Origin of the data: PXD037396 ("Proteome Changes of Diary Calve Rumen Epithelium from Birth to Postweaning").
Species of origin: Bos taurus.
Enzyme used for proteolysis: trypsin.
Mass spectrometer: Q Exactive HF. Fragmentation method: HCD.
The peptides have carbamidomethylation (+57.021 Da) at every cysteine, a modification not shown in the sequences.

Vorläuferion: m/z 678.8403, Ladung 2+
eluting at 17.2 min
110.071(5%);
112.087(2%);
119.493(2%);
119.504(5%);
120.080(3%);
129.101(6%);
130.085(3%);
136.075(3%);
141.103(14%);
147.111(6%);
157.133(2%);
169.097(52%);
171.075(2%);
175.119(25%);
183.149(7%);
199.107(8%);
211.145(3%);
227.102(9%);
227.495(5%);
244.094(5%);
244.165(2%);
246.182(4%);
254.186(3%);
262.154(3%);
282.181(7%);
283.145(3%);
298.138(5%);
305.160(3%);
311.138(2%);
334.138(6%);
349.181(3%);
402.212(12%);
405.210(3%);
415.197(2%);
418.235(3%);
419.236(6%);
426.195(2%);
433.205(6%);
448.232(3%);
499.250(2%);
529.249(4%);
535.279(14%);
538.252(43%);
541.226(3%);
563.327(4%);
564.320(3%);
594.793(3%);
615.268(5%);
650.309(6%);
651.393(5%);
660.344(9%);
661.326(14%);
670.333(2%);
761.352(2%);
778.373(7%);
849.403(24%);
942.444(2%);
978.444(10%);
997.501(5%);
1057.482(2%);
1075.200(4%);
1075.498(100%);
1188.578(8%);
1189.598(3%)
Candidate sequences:
1. APIPEAQDSVSSR - 99%
Modified residues: none
Formula: C56H93N17O22
Calculated monoisotopic mass: 1355.6681 Da
Precursor mass error: -1.5 ppm
Cleavages seen: 10 of 12
From protein: Stomatin-like protein 2, mitochondrial (STOML2, Q32LL2)
Residues: 322-334
Organism: Bos taurus
Fragment assignments:
110.071(5%) <?>;
112.087(2%) <immonium R-17>;
119.493(2%) <?>;
119.504(5%) <?>;
120.080(3%) <?>;
129.101(6%) <?>;
130.085(3%) <?>;
136.075(3%) <?>;
141.103(14%) <a2>;
147.111(6%) <?>;
157.133(2%) <?>;
169.097(52%) <b2>;
171.075(2%) <?>;
175.119(25%) <y1>;
183.149(7%) <PI-28 internal>;
199.107(8%) <PE-28 internal>;
211.145(3%) <PI internal>;
227.102(9%) <PE internal>;
227.495(5%) <?>;
244.094(5%) <QD internal>;
244.165(2%) <?>;
246.182(4%) <?>;
254.186(3%) <a3>;
262.154(3%) <y2>;
282.181(7%) <b3>;
283.145(3%) <?>;
298.138(5%) <PEA internal>;
305.160(3%) <?>;
311.138(2%) <?>;
334.138(6%) <?>;
349.181(3%) <y3>;
402.212(12%) <?>;
405.210(3%) <?>;
415.197(2%) <?>;
418.235(3%) <?>;
419.236(6%) <?>;
426.195(2%) <PEAQ internal>;
433.205(6%) <?>;
448.232(3%) <?>;
499.250(2%) <?>;
529.249(4%) <y10-18^2>;
535.279(14%) <y5>;
538.252(43%) <y10^2>;
541.226(3%) <PEAQD internal>;
563.327(4%) <?>;
564.320(3%) <?>;
594.793(3%) <y11^2>;
615.268(5%) <?>;
650.309(6%) <y6>;
651.393(5%) <?>;
660.344(9%) <?>;
661.326(14%) <?>;
670.333(2%) <precursor-17^2>;
761.352(2%) <y7-17>;
778.373(7%) <y7>;
849.403(24%) <y8>;
942.444(2%) <?>;
978.444(10%) <y9>;
997.501(5%) <?>;
1057.482(2%) <y10-18>;
1075.200(4%) <?>;
1075.498(100%) <y10>;
1188.578(8%) <y11>;
1189.598(3%) <?>